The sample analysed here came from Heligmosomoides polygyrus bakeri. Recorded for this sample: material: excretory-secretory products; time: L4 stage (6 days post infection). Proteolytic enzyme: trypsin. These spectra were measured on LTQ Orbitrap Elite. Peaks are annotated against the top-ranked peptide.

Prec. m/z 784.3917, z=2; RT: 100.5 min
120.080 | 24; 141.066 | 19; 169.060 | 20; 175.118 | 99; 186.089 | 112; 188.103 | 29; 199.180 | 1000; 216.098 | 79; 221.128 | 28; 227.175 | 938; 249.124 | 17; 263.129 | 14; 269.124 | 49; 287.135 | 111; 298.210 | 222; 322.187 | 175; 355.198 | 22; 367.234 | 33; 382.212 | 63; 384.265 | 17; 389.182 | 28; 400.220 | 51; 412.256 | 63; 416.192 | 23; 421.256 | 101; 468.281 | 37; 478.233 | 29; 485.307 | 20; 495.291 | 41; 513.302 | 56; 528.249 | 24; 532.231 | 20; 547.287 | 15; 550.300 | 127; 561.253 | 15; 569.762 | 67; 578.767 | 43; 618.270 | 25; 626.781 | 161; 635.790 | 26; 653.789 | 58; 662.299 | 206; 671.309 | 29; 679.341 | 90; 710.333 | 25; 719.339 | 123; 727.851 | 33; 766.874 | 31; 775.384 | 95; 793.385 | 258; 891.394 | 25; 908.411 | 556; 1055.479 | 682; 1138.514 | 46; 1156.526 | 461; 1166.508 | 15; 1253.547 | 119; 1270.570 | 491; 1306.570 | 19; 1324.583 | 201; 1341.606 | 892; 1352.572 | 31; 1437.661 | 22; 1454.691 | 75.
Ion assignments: 175.118 [y1], 322.187 [y2], 421.256 [y3], 550.300 [y4], 679.341 [y5], 793.385 [y6], 908.411 [y7], 1055.479 [y8], 1156.526 [y9], 578.767 [y9 2+], 1270.570 [y10], 635.790 [y10 2+], 1341.606 [y11], 671.309 [y11 2+], 1454.691 [y12], 727.851 [y12 2+], 227.175 [b2], 298.210 [b3], 412.256 [b4], 513.302 [b5], 1138.514 [y9-H2O], 569.762 [y9-H2O 2+], 1253.547 [y10-NH3], 626.781 [y10-H2O 2+], 1324.583 [y11-NH3], 662.299 [y11-H2O 2+], 1437.661 [y12-NH3], 719.339 [y12-NH3 2+], 495.291 [b5-H2O], 199.180 [a2], 485.307 [a5], 186.089 [int(AN)], 188.103 [int(NT-CO)], 216.098 [int(NT)], 221.128 [int(TF-CO)], 249.124 [int(TF)], 269.124 [int(ANT-H2O)], 287.135 [int(ANT)], 400.220 [int(LANT)], 120.080 [Imm-F]
Candidate sequences: {"ILANTFDNEEVFR": "99%"}
Molecular formula: C70H106N18O23; Calculated monoisotopic mass: 1566.7678 Da; Intensity explained: 92%; Source protein: GLOBIN domain-containing protein (HPBE_LOCUS208, A0A183F277); Observed mass: 1566.769 Da; Cleavage: one end was not made by the enzyme